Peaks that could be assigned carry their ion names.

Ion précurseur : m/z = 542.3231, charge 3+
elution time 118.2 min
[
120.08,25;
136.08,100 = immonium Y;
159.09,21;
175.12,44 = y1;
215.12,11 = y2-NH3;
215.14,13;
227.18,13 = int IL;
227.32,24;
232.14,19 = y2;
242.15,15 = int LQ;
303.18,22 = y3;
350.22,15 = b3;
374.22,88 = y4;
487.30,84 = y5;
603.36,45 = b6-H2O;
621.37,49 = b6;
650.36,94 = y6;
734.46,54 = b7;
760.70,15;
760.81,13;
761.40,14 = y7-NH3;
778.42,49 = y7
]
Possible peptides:
1. VHLASILLQYLAAGR - 99%
PTMs: none
Formula: C75H125N21O19
Theoretical neutral mass: 1623.9461 Da
Bonds covered: 10 of 14
Taxon: Paracoccus denitrificans
Precursor neutral mass: 1623.947 Da

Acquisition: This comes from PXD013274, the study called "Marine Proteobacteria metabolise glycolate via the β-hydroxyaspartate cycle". Species: Paracoccus denitrificans PD1222. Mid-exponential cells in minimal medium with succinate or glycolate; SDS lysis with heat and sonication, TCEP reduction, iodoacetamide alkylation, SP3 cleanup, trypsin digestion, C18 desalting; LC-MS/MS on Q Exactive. Sample details: strain: PD1222; material: cells; time: mid-exponential phase; extract: SDS lysate, tryptic peptides (SP3). The digesting enzyme was trypsin. For these measurements the instrument was Q Exactive.